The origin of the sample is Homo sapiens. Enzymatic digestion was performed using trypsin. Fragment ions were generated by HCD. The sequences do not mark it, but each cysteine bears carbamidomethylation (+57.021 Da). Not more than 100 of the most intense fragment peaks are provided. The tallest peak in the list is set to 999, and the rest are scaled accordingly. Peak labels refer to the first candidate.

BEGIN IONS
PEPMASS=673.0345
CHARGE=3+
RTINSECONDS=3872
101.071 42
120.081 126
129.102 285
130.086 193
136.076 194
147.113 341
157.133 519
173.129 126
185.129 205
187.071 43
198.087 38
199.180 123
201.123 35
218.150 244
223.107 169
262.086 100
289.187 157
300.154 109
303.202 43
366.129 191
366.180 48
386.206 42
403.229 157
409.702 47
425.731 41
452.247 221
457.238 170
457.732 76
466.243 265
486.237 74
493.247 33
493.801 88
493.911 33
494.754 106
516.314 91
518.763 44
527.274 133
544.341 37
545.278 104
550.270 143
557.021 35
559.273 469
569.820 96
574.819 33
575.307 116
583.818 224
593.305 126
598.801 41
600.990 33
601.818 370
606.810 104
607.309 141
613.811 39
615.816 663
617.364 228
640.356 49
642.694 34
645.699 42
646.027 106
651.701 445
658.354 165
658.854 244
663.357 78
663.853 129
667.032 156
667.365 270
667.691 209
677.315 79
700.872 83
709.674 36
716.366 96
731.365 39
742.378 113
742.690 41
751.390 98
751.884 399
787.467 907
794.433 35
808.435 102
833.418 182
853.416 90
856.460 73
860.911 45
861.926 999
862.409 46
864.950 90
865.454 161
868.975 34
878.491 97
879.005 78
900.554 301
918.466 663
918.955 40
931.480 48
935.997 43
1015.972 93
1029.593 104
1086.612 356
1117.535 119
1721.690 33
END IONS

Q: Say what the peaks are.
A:
101.071	imm(Q)
129.102	y1-18
130.086	y1-17
147.113	y1
187.071	internal-GE
198.087	b2-64
201.123	y2-17
218.150	y2
262.086	b2
289.187	y3
300.154	internal-LGE
366.180	b6(2+)
386.206	y4-17
403.229	y4
409.702	b7(2+)
457.238	b8-18(2+)
457.732	b8-17(2+)
466.243	b8(2+)
486.237	b9-17(2+)
494.754	b9(2+)
516.314	y5
550.270	b10-18(2+)
559.273	b10(2+)
606.810	b11-18(2+)
607.309	b11-17(2+)
615.816	b11(2+)
617.364	y6
651.701	p-64(3+)
663.357	b12-18(2+)
663.853	b12-17(2+)
667.032	p-18(3+)
667.365	p-17(3+)
700.872	b13(2+)
731.365	b6
742.378	b14-18(2+)
751.390	b14(2+)
787.467	y8
864.950	b16(2+)
865.454	b16(2+) iso1
878.491	y17(2+)
900.554	y9
931.480	b8
935.997	b18(2+)
1029.593	y10
1086.612	y11
1117.535	b10

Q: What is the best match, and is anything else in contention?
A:
#1 M(+15.99)NGRKQSLGELIGTLNAAK [confident]

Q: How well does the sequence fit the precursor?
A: The m/z should be 673.0335 in theory, so the error is +1.5 ppm.

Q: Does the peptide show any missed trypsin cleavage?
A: The peptide has 2, after R4 and K5.

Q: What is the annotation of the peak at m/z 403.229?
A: The peak at m/z 403.229 is assigned to y4, which represents the last 4 residues (NAAK), charge 1+.